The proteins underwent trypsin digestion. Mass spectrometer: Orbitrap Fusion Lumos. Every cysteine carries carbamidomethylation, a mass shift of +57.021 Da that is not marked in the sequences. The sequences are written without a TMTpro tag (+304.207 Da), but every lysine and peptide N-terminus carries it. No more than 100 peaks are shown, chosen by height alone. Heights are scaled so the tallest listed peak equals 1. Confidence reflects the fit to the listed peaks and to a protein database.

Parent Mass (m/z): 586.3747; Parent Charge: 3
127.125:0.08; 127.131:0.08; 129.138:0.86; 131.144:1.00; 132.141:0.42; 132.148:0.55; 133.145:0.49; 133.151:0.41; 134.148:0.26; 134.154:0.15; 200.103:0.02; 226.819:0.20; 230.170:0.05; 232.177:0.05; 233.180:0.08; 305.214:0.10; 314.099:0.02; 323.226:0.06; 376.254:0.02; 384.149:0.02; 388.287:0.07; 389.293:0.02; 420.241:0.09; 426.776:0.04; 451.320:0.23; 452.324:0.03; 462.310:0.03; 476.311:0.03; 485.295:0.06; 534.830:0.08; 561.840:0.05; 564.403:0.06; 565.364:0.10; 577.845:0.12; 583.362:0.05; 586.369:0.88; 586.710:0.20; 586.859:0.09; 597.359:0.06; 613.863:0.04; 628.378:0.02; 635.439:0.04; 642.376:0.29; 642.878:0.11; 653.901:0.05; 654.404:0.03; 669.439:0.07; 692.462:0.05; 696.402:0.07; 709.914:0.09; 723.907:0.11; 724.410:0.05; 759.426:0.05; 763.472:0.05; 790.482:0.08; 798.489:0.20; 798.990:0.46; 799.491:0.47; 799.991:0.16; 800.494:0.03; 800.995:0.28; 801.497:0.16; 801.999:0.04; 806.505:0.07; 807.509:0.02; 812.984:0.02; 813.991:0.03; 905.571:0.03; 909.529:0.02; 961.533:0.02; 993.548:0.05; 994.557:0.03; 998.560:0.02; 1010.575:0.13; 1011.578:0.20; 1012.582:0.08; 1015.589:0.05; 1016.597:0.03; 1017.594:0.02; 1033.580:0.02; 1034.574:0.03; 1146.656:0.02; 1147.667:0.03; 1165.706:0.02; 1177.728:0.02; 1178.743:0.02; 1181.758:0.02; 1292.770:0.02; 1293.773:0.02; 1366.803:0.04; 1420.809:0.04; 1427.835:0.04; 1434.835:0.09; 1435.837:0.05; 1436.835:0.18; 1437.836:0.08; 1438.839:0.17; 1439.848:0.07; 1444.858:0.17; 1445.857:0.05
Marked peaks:
m/z 451.320: y1
m/z 564.403: y2
m/z 635.439: y3
m/z 692.462: y4
m/z 806.505: y5
m/z 905.571: y6
m/z 669.439: y7++
m/z 420.241: b1
m/z 426.776: b2++
m/z 476.311: b3++
m/z 561.840: b5++
m/z 597.359: b6++
m/z 653.901: b7++
m/z 305.214: tag ion
m/z 127.125: tag reporter
m/z 127.131: tag reporter
m/z 129.138: tag reporter
m/z 131.144: tag reporter
m/z 132.141: tag reporter
m/z 132.148: tag reporter
m/z 133.145: tag reporter
m/z 133.151: tag reporter
m/z 134.148: tag reporter
m/z 134.154: tag reporter
m/z 452.324: y1 isotope
m/z 654.404: b7++ isotope
m/z 807.509: y5 isotope
Best match: DKVNGALK (confidence 99%)
Modified residues: only the fixed ones | Chemical formula: C60[13C]21H140N14[15N]6O21 | Error: -0.3 ppm | Explained intensity: 44% | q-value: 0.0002 | Precursor neutral mass: 1756.102 Da | Order not fixed by the main ion series: none